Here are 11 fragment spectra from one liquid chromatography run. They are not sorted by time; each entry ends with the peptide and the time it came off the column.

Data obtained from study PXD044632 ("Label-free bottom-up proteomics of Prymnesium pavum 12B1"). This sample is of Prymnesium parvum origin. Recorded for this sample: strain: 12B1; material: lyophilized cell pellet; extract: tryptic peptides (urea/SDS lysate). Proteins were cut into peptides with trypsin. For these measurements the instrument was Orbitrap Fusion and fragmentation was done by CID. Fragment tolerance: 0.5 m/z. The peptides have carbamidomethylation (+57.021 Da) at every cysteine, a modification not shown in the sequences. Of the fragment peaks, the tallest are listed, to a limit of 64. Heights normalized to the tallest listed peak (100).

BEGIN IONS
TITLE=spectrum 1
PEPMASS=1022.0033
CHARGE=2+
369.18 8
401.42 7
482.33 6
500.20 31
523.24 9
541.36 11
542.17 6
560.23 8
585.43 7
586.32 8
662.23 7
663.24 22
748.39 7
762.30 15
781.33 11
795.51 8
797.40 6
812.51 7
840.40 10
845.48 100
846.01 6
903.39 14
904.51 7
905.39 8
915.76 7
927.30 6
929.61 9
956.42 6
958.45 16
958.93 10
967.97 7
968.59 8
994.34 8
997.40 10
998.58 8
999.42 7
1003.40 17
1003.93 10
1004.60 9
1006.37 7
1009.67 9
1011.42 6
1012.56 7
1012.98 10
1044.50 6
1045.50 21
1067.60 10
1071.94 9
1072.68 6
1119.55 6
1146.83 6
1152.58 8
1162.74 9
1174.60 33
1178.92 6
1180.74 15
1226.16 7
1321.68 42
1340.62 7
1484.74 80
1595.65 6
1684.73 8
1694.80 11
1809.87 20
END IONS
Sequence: VSATSIYFESLPYHVDSK
Confidence: very high, 99%
Fragment assignments: 523.24 = y9^2+; 541.36 = b6-H2O; 585.43 = y5; 748.39 = y6; 845.48 = y7; 958.45 = y8; 1012.98 = prec-H2O^2+; 1045.50 = y9; 1067.60 = b10-H2O; 1174.60 = y10; 1180.74 = b11-H2O; 1321.68 = y11; 1484.74 = y12; 1684.73 = y14; 1694.80 = b15; 1809.87 = b16
Elution time: 91.7 minutes

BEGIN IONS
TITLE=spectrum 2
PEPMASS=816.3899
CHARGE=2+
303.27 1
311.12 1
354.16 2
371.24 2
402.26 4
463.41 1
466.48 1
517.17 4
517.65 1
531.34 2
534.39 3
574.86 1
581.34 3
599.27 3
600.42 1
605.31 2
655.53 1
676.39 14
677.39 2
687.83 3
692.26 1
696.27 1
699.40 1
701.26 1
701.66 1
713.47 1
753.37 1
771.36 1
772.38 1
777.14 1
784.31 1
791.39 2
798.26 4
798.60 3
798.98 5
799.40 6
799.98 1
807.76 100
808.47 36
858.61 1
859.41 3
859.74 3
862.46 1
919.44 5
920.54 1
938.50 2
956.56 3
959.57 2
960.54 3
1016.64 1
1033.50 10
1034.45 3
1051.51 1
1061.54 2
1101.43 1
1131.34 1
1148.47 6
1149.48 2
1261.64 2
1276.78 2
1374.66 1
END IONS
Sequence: QELLDNGADAAACKR
Confidence: very high, 99%
Fragment assignments: 303.27 = y2; 371.24 = b3; 534.39 = y4; 581.34 = b5-H2O; 599.27 = b5; 600.42 = b5 M+1; 605.31 = y5; 676.39 = y6; 677.39 = y6 M+1; 687.83 = y13^2+; 791.39 = y7; 807.76 = prec-H2O^2+; 919.44 = y9; 920.54 = y9 M+1; 956.56 = b9; 1033.50 = y10; 1034.45 = y10 M+1; 1148.47 = y11; 1149.48 = y11 M+1
Elution time: 40.1 minutes

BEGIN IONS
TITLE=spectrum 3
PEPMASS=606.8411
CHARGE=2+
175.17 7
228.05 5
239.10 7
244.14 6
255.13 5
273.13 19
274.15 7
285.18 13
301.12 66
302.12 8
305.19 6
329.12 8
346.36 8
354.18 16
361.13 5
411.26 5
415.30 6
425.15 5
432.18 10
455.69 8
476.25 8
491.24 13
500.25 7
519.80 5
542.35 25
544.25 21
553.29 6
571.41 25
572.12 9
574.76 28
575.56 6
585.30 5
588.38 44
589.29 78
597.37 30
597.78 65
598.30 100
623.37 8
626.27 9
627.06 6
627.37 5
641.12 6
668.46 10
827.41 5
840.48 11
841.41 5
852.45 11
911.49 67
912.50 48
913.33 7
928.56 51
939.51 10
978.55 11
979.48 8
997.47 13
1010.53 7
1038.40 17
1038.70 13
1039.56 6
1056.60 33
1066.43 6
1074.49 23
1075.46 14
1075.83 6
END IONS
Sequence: RQPLQSAASVR
Confidence: very high, 99%
Fragment assignments: 175.17 = y1; 285.18 = b2; 354.18 = a3; 361.13 = y3; 415.30 = y4-NH3; 432.18 = y4; 597.78 = prec-H2O^2+; 623.37 = b5; 852.45 = b8; 911.49 = y9-NH3 or a9; 928.56 = y9; 939.51 = b9; 1038.70 = b10; 1056.60 = y10
Elution time: 23.4 minutes

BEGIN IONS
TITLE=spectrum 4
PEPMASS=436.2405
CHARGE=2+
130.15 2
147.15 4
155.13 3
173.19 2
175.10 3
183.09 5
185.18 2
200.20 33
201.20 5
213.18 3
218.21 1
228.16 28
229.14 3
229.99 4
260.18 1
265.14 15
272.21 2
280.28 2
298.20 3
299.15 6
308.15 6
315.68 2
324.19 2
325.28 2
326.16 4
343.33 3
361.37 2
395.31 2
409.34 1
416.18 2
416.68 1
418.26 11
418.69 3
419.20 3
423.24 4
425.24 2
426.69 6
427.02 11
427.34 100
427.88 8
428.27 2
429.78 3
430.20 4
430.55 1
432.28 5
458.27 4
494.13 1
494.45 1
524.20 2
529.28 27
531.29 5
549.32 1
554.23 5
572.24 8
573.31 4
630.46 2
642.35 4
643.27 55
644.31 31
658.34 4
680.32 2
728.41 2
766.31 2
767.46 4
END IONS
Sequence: QTIPAWR
Confidence: very high, 98%
Fragment assignments: 175.10 = y1; 213.18 = b2-NH3; 229.99 = b2; 265.14 = y4^2+; 325.28 = b3-H2O; 326.16 = b3-NH3; 423.24 = b4-NH3; 427.34 = prec-H2O^2+; 432.28 = y3; 529.28 = y4; 642.35 = y5
Elution time: 55.2 minutes

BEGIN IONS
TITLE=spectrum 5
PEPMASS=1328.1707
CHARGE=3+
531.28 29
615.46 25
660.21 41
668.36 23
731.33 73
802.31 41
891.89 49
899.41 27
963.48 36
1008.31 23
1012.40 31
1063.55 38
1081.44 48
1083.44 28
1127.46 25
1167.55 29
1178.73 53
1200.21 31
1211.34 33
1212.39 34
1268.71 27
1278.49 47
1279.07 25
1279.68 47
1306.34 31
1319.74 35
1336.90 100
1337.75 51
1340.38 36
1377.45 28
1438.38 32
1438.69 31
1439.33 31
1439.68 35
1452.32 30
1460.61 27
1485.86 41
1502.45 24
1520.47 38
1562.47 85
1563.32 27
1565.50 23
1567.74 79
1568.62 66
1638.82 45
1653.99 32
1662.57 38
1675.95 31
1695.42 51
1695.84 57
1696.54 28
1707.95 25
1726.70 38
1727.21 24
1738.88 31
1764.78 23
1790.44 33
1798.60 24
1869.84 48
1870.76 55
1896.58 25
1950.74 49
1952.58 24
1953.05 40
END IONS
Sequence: SSLVNDHVCDCCDGSDEYSSGAECTNTCAAEGEVAR
Confidence: very high, 99%
Fragment assignments: 531.28 = y5; 660.21 = y6; 731.33 = y7; 802.31 = y8; 891.89 = y17^2+; 1008.31 = y19-H2O^2+ or y19-NH3^2+; 1012.40 = b9; 1063.55 = y10; 1081.44 = y20^2+; 1127.46 = b10; 1211.34 = y23^2+; 1268.71 = y24^2+; 1278.49 = y12; 1438.38 = y13; 1460.61 = b26^2+; 1485.86 = y27^2+; 1502.45 = b27-H2O^2+ or b27-NH3^2+; 1562.47 = b13; 1563.32 = b13 M+1; 1567.74 = y14; 1568.62 = y14 M+1; 1638.82 = y15; 1662.57 = b30^2+; 1695.84 = y16; 1726.70 = b31^2+; 1764.78 = y17-H2O; 1798.60 = y32^2+; 1869.84 = y18; 1870.76 = y18 M+1; 1950.74 = b17
Elution time: 67.7 minutes

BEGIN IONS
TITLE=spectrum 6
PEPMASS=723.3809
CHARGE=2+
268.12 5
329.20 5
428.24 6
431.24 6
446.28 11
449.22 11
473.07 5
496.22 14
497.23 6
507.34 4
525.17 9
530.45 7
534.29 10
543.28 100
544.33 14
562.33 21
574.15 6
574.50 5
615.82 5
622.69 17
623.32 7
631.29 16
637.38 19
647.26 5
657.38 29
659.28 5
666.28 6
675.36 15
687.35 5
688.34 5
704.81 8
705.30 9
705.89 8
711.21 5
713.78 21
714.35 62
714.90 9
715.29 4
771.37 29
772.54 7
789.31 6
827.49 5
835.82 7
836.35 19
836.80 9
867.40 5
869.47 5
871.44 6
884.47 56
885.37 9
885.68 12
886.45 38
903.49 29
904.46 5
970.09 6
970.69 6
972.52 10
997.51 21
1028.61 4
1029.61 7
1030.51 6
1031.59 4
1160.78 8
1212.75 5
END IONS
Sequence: LATYILNNPPDSK
Confidence: very high, 99%
Fragment assignments: 268.12 = b3-H2O; 329.20 = y6^2+; 428.24 = y4-H2O; 431.24 = b4-H2O; 446.28 = y4; 449.22 = b4; 525.17 = y5-H2O; 534.29 = a5; 543.28 = y5; 562.33 = b5; 631.29 = y11^2+; 657.38 = y6 or b6-H2O; 675.36 = b6; 714.35 = prec-H2O^2+; 771.37 = y7; 789.31 = b7; 867.40 = y8-NH3; 884.47 = y8; 885.37 = y8 M+1; 886.45 = b8-NH3; 903.49 = b8; 904.46 = b8 M+1; 972.52 = a9; 997.51 = y9; 1160.78 = y10; 1212.75 = b11
Elution time: 67.5 minutes

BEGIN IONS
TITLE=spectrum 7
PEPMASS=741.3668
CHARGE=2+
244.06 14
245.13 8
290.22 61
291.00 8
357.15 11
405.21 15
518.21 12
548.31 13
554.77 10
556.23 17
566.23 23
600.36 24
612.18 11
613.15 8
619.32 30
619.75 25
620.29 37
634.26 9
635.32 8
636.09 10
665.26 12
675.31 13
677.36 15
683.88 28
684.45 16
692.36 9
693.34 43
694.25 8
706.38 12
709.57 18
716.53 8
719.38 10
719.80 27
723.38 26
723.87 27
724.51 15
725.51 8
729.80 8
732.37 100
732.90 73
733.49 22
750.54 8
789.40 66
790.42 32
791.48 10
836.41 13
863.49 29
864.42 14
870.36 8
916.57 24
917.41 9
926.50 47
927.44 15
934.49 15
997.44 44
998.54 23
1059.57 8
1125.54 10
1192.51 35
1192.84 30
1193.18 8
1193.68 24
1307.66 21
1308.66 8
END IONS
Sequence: DQLQAHGITIDDR
Confidence: very high, 99%
Fragment assignments: 244.06 = b2; 290.22 = y2; 357.15 = b3; 405.21 = y3; 518.21 = y4; 556.23 = b5; 619.32 = y5; 620.29 = y11^2+; 675.31 = b6-H2O; 683.88 = y12^2+; 693.34 = b6; 694.25 = b6 M+1; 789.40 = y7; 790.42 = y7 M+1; 863.49 = b8; 864.42 = b8 M+1; 926.50 = y8; 927.44 = y8 M+1; 997.44 = y9; 998.54 = y9 M+1; 1059.57 = b10-H2O; 1125.54 = y10; 1192.51 = b11; 1307.66 = b12; 1308.66 = b12 M+1
Elution time: 57.8 minutes

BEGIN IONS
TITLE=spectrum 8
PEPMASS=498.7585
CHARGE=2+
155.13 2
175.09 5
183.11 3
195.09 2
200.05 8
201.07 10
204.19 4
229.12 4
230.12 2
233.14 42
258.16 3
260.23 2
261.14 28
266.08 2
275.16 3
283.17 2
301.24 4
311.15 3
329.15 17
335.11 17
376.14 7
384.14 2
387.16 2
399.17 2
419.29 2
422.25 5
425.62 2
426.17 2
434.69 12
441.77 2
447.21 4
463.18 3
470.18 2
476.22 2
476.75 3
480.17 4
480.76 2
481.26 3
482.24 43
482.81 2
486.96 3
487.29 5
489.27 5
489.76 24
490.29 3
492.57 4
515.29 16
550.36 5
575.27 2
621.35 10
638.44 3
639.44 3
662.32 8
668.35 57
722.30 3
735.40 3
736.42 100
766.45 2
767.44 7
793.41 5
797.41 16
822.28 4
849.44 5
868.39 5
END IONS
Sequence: FLDAQFAGK
Confidence: very high, 99%
Fragment assignments: 204.19 = y2; 233.14 = a2; 258.16 = y3-NH3; 261.14 = b2; 275.16 = y3; 311.15 = y6^2+; 376.14 = b3; 422.25 = y4; 447.21 = b4; 489.76 = prec-H2O^2+; 550.36 = y5; 575.27 = b5; 621.35 = y6; 722.30 = b6; 736.42 = y7; 793.41 = b7; 849.44 = y8
Elution time: 65.0 minutes

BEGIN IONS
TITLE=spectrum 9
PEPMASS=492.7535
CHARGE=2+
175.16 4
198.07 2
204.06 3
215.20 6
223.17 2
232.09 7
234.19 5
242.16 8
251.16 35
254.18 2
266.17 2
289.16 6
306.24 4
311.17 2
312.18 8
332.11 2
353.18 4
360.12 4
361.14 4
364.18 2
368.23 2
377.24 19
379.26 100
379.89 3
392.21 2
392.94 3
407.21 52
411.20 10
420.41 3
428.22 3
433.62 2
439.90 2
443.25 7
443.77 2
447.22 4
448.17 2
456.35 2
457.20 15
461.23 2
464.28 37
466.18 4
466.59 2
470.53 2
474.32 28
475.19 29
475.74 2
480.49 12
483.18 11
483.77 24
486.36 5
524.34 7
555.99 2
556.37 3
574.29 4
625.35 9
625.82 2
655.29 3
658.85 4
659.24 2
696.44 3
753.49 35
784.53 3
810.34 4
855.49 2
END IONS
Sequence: ACGATIVHR
Confidence: very high, 99%
Fragment assignments: 175.16 = y1; 204.06 = a2; 232.09 = b2; 289.16 = b3; 312.18 = y2; 332.11 = a4; 360.12 = b4; 377.24 = y7^2+; 411.20 = y3; 443.25 = b5-H2O; 457.20 = y8^2+; 461.23 = b5; 483.77 = prec-H2O^2+; 524.34 = y4; 574.29 = b6; 625.35 = y5; 655.29 = b7-H2O; 696.44 = y6; 753.49 = y7; 810.34 = b8
Elution time: 15.0 minutes

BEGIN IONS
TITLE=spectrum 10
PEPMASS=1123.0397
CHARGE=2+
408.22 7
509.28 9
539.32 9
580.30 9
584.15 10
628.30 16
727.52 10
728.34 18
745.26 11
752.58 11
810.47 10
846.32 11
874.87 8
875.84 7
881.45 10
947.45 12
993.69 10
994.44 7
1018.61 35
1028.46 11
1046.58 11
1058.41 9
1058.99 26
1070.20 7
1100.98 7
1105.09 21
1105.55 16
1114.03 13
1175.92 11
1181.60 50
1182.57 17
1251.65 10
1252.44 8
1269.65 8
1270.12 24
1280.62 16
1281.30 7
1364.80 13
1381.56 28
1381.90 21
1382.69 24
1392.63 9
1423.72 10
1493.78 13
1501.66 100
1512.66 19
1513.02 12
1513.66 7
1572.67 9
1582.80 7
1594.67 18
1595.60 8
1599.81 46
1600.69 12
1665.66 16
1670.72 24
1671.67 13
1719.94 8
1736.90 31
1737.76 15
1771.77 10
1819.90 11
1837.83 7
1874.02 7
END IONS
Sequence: TGTLTTASMTVYHETAATFNK
Confidence: very high, 99%
Fragment assignments: 408.22 = y3; 509.28 = y4; 580.30 = y5; 628.30 = b7-H2O; 752.58 = y7; 846.32 = b9-H2O; 881.45 = y8; 947.45 = b10-H2O; 993.69 = y18^2+; 1018.61 = y9; 1046.58 = b11-H2O; 1114.03 = prec-H2O^2+; 1181.60 = y10; 1182.57 = y10 M+1; 1280.62 = y11; 1364.80 = b13; 1381.56 = y12; 1493.78 = b14; 1512.66 = y13; 1582.80 = y14-NH3; 1594.67 = b15; 1595.60 = b15 M+1; 1599.81 = y14; 1600.69 = y14 M+1; 1665.66 = b16; 1670.72 = y15; 1671.67 = y15 M+1; 1719.94 = b17-NH3; 1736.90 = b17; 1737.76 = b17 M+1; 1771.77 = y16; 1819.90 = b18-H2O; 1837.83 = b18
Elution time: 87.7 minutes

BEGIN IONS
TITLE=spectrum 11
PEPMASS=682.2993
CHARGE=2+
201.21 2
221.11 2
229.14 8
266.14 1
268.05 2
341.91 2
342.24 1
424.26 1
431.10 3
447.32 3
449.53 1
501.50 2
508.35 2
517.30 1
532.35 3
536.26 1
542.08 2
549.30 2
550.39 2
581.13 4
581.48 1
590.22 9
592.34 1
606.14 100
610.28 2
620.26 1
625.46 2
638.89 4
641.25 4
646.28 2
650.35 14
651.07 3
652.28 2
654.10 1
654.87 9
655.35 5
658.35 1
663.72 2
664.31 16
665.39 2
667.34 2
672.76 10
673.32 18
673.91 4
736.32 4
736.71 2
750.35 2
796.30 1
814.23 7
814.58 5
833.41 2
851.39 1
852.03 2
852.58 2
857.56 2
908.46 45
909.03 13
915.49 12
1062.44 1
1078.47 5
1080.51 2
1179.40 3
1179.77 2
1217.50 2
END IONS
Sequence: SPTYTGM[Oxidation]YYHK
Confidence: very high, 99%
Fragment assignments: 431.10 = b4-H2O; 447.32 = y3; 532.35 = b5-H2O; 550.39 = b5; 590.22 = y9^2+; 610.28 = y4; 638.89 = y10^2+; 673.32 = prec-H2O^2+; 736.32 = b7-H2O; 814.23 = y6; 915.49 = y7; 1078.47 = y8; 1179.40 = y9; 1217.50 = b10
Elution time: 33.2 minutes